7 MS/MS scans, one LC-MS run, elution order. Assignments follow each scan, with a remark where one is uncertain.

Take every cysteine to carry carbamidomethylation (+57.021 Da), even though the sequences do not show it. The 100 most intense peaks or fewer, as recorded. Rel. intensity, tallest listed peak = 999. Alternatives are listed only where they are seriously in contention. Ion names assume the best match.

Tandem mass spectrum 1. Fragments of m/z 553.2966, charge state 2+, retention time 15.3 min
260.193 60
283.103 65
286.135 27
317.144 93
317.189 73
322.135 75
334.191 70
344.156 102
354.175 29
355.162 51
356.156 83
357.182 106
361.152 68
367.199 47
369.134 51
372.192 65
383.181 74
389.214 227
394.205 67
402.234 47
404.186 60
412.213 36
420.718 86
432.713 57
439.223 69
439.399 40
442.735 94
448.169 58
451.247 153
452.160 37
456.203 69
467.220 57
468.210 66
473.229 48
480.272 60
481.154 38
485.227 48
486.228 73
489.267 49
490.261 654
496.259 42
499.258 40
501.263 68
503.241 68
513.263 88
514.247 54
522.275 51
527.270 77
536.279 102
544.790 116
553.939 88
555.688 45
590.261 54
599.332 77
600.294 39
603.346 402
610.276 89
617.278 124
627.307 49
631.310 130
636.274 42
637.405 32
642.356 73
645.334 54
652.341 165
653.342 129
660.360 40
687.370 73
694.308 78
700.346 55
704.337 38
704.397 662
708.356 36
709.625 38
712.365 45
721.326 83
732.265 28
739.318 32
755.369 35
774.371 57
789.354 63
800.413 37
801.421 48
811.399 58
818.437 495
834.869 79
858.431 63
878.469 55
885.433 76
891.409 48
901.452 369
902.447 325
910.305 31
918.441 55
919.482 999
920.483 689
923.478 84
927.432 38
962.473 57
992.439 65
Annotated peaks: -
Peptide call: no reliable match

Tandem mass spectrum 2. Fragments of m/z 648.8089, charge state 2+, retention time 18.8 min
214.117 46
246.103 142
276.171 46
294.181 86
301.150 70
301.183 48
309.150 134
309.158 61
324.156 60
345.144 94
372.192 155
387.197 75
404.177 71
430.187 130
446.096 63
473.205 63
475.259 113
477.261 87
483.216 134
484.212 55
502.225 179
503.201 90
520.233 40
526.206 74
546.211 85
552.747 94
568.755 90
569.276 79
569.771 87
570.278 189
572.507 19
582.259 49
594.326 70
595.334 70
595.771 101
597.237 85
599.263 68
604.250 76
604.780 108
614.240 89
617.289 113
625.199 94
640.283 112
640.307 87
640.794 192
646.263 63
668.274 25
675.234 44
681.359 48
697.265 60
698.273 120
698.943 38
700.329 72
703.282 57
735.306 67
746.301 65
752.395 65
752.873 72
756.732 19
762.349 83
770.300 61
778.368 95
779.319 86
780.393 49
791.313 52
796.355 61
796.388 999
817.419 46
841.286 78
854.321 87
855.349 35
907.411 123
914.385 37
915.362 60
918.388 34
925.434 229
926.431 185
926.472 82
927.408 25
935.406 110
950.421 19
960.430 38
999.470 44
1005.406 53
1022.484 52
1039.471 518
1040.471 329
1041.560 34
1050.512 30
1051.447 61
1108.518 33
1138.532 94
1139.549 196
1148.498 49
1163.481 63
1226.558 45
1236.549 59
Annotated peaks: -
Peptide call: unassigned

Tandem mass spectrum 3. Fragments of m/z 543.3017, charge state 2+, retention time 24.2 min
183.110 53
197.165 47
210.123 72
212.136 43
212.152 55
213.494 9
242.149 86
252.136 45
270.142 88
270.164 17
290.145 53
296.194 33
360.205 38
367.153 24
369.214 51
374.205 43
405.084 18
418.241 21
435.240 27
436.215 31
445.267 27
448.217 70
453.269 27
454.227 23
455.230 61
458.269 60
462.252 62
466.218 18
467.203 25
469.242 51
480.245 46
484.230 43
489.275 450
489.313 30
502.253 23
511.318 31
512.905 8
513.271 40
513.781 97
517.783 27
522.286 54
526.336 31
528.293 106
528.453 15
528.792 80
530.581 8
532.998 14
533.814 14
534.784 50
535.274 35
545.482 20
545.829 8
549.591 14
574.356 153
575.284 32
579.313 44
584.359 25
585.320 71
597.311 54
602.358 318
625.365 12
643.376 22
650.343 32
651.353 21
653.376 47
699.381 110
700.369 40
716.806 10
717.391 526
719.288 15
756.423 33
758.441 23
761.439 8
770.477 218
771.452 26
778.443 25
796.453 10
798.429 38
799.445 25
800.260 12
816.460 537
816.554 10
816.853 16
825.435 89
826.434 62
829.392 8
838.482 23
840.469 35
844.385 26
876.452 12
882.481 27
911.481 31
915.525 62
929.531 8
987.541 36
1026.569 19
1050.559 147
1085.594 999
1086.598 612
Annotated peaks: -
Peptide call: unassigned

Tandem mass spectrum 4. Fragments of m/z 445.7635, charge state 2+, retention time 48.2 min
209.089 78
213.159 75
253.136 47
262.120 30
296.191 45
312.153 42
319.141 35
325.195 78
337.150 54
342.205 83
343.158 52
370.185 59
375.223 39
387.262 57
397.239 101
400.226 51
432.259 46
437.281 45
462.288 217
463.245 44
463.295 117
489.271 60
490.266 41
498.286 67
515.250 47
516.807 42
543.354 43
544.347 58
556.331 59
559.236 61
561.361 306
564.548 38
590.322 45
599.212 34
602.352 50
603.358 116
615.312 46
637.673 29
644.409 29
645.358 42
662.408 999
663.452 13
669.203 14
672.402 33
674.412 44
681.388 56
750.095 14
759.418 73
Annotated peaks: -
Peptide call: not identified

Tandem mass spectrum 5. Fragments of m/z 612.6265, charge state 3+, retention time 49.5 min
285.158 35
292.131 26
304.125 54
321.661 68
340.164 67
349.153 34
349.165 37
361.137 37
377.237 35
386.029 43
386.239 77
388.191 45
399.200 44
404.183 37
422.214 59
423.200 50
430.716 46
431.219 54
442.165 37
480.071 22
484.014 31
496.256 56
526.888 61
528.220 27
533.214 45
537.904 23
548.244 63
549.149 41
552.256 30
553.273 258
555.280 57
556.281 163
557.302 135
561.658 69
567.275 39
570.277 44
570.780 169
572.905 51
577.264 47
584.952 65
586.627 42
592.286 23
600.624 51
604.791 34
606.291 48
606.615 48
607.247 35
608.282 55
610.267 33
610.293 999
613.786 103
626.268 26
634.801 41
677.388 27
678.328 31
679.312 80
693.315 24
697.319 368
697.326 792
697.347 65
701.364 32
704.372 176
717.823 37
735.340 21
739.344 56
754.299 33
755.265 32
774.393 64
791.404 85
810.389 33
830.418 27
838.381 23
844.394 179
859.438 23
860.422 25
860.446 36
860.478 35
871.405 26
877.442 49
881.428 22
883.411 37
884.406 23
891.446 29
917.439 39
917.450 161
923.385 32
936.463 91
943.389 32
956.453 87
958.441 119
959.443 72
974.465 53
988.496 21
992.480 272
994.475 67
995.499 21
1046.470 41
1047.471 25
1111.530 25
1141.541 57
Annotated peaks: -
Peptide call: no confident match

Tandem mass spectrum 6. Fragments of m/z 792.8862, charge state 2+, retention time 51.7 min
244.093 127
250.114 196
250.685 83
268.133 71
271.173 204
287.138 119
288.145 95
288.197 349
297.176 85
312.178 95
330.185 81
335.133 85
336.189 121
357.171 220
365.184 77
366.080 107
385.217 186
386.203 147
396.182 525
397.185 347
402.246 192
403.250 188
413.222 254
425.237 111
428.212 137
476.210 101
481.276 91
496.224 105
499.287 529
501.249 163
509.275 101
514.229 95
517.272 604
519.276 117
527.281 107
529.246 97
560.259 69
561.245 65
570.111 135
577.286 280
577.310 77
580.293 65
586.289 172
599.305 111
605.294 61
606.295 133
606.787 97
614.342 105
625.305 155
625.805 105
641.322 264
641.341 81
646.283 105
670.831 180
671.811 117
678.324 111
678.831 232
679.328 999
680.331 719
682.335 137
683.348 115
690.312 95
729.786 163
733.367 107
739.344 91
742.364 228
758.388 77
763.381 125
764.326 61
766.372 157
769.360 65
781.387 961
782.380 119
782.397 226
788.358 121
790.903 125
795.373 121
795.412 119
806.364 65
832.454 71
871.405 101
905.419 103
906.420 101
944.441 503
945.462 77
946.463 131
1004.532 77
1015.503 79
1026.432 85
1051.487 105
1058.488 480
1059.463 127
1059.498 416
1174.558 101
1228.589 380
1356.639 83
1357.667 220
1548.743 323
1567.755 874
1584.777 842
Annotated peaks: -
Peptide call: unassigned

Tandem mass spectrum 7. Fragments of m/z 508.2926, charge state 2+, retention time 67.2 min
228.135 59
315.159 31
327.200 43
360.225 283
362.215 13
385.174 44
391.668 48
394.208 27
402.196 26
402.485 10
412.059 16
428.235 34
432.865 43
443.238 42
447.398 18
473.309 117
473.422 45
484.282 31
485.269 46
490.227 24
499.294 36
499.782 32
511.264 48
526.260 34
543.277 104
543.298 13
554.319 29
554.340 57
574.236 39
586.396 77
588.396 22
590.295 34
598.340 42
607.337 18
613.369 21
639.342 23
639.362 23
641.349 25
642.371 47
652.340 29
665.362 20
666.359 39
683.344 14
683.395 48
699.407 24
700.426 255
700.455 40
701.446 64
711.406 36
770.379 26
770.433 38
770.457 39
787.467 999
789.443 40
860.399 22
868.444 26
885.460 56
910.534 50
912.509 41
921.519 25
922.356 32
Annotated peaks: -
Peptide call: not identified

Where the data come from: Origin (species): Flavobacterium johnsoniae. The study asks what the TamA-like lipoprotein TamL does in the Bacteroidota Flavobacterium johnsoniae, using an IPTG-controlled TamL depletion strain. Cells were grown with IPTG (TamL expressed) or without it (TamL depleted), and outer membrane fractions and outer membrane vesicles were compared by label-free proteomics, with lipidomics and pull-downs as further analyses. Outer membrane or OMV proteins digested by FASP with trypsin; nanoLC (C18 Aurora 25 cm, 60 min gradient) on timsTOF Pro with DDA-PASEF. Recorded for this sample: medium: CYE medium. The proteins were cleaved with trypsin. Tandem mass spectra were obtained on timsTOF Pro.